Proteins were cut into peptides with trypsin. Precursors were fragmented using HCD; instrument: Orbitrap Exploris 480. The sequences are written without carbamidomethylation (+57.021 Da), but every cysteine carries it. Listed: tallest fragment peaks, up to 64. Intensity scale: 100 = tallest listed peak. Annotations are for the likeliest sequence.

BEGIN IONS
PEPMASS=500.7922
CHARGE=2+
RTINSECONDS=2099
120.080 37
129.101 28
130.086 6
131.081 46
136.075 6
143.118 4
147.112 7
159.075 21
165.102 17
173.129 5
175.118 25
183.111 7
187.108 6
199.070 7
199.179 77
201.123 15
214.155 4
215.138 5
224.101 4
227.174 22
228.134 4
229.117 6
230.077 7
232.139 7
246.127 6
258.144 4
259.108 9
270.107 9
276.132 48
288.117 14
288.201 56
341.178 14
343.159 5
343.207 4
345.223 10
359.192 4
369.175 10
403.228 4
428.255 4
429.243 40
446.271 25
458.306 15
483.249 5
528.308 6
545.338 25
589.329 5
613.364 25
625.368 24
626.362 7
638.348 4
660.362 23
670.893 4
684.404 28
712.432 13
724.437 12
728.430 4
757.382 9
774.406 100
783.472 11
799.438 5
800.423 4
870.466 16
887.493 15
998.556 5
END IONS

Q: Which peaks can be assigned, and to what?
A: 175.118 = y(1), 288.201 = y(2), 446.271 = y(4), 545.338 = y(5), 660.362 = y(6), 774.406 = y(7), 887.493 = y(8), 227.174 = b(2), 428.255 = y(4)-H2O, 429.243 = y(4)-NH3, 528.308 = y(5)-NH3, 757.382 = y(7)-NH3, 870.466 = y(8)-NH3, 199.179 = a(2), 131.081 = internal AS-CO, 159.075 = internal AS, 173.129 = internal SL-CO, 183.111 = internal SL-H2O, 201.123 = internal SL, 228.134 = internal LN, 230.077 = internal ND, 258.144 = internal VAS, 343.159 = internal LND

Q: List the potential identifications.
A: LLNDVASLR
Chance of being right: 0.99